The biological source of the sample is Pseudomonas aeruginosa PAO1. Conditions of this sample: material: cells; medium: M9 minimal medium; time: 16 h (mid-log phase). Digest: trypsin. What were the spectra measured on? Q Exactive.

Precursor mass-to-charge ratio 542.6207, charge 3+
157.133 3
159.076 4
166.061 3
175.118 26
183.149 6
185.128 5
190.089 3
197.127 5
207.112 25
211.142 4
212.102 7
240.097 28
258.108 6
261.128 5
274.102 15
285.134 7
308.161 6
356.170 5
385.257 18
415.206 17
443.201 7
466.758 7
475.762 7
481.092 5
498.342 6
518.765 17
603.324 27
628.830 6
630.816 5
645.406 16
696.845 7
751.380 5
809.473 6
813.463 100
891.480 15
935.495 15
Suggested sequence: EQLSAFHPLPVTMR
Posterior probability: 90%
PTMs: none
Chemical formula: C73H116N20O20S
Theoretical neutral mass: 1624.8395 Da
Error: +0.4 ppm
Bonds covered: 5 of 13
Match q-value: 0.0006
Organism: Pseudomonas aeruginosa
Residues the ladder does not order: E1-Q2, L3-F6, P8-L9, P10-M13
Peak assignments: y1 at 175.118 | y5 at 603.324 | y7 at 813.463 | y8²⁺ at 475.762 | b2 at 258.108 | y8-H2O²⁺ at 466.758 | b2-H2O at 240.097 | SA internal at 159.076 | PL-CO internal at 183.149 | PV internal at 197.127 | PL internal at 211.142 | FH internal at 285.134 | AFH internal at 356.170 | SAFH internal at 443.201